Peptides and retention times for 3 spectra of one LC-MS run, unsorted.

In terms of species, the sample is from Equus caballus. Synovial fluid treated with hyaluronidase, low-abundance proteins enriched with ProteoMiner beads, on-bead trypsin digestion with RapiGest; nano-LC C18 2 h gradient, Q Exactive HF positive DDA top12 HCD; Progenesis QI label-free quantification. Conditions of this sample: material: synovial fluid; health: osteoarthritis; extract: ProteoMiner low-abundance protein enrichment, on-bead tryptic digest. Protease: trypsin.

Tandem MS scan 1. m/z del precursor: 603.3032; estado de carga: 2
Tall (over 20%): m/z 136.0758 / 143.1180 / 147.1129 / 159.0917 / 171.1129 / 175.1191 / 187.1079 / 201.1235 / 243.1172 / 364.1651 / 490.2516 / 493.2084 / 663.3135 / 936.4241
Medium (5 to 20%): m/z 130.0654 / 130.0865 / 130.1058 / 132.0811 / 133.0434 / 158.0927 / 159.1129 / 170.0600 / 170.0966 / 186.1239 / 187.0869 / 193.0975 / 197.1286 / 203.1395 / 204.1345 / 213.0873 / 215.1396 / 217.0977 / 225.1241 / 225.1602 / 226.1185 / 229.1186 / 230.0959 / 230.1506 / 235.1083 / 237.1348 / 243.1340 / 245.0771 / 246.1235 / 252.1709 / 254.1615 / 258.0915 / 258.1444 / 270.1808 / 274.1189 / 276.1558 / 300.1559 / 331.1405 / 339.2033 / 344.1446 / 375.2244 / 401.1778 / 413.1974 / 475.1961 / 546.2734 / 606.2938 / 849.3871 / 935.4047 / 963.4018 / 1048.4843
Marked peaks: y1+ (147.1129) | y2+ (204.1345) | y3+ (364.1651) | y4+ (493.2084) | y5+ (606.2938) | y6+ (663.3135) | y7+ (849.3871) | y8+ (936.4241) | b2+ (171.1129) | b3+ (270.1808) | y1-NH3+ (130.0865) | y2-H2O+ (186.1239) | y2-NH3+ (187.1079) | y4-H2O+ (475.1961) | b3-H2O+ (252.1709) | b4-H2O+ (339.2033) | a2+ (143.1180) | int(LE-CO) (215.1396) | int(LE-H2O) (225.1241) | int(LE) (243.1340) | int(SW-CO) (246.1235) | int(SW) (274.1189) | int(GLE) (300.1559) | int(SWG) (331.1405) | Imm-C(cam) (133.0434) | Imm-W (159.0917)
Matches: {"GIVSWGLEC[Carbamidomethyl]GK": "99%"}
RT: 44.1 min

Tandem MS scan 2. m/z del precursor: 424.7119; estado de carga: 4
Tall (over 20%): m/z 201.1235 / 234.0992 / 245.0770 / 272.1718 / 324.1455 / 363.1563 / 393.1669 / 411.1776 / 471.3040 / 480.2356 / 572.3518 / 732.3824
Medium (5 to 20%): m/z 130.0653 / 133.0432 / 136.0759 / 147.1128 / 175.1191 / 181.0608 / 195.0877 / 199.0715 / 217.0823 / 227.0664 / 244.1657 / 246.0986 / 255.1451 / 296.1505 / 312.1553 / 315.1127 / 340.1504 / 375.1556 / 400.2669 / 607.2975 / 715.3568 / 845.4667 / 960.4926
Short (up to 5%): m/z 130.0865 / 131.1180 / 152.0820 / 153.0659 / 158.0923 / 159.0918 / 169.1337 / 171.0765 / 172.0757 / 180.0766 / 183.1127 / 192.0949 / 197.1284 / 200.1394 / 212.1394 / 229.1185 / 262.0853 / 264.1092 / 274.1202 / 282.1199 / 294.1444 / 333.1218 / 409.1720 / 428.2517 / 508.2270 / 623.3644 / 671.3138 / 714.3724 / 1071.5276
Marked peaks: y1+ (175.1191) | y2+ (272.1718) | y3+ (400.2669) | y4+ (471.3040) | y5+ (572.3518) | y6+ (732.3824) | y7+ (845.4667) | y8+ (960.4926) | b2+ (324.1455) | b3+ (411.1776) | b4+ (508.2270) | b5+ (607.2975) | y1-NH3+ (158.0923) | y2-NH3+ (255.1451) | y6-H2O+ (714.3724) | y6-NH3+ (715.3568) | y9-H2O+ (1071.5276) | b3-H2O+ (393.1669) | a2+ (296.1505) | a4+ (480.2356) | int(PV-CO) (169.1337) | int(PV) (197.1284) | int(AK) (200.1394) | int(VE-CO) (201.1235) | int(ED-CO) (217.0823) | int(ED-H2O) (227.0664) | int(VE) (229.1185) | int(ED) (245.0770) | int(C[Carbamidomethyl]T) (262.0853) | int(WS) (274.1202) | int(C[Carbamidomethyl]TA-H2O) (315.1127) | int(C[Carbamidomethyl]TA) (333.1218) | Imm-C(cam) (133.0432) | Imm-W (159.0918)
Matches: {"HWSPVEDIC[Carbamidomethyl]TAKPR": "99%"}
RT: 29.9 min

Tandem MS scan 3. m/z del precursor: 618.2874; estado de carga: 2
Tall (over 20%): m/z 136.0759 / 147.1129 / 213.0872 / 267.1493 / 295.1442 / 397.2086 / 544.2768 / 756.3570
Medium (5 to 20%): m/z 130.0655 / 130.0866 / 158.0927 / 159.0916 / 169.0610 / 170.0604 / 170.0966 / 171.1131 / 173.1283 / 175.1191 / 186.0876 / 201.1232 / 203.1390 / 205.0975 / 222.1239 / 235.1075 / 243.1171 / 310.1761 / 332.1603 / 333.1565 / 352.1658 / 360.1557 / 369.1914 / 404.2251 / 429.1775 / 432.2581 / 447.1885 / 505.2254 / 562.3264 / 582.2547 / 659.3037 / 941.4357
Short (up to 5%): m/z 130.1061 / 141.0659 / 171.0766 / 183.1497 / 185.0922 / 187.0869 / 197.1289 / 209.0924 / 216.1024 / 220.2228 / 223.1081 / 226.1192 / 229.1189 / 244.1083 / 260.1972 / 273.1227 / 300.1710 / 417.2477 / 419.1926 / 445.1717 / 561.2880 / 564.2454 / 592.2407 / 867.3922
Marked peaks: y1+ (147.1129) | y2+ (310.1761) | y3+ (397.2086) | y4+ (544.2768) | y5+ (659.3037) | y6+ (756.3570) | y8+ (941.4357) | b2+ (295.1442) | b3+ (352.1658) | y1-NH3+ (130.0866) | y7-NH3+ (867.3922) | a2+ (267.1493) | int(GQ-CO) (158.0927) | int(PD-CO) (185.0922) | int(GQ) (186.0876) | int(FG) (205.0975) | int(PD) (213.0872) | int(QP) (226.1192) | int(FS) (235.1075) | int(FGQ) (333.1565) | int(PDF) (360.1557) | int(PDFS) (447.1885) | Imm-Y (136.0759)
Matches: {"FFGQPDFSYK": "90%"}
RT: 46.5 min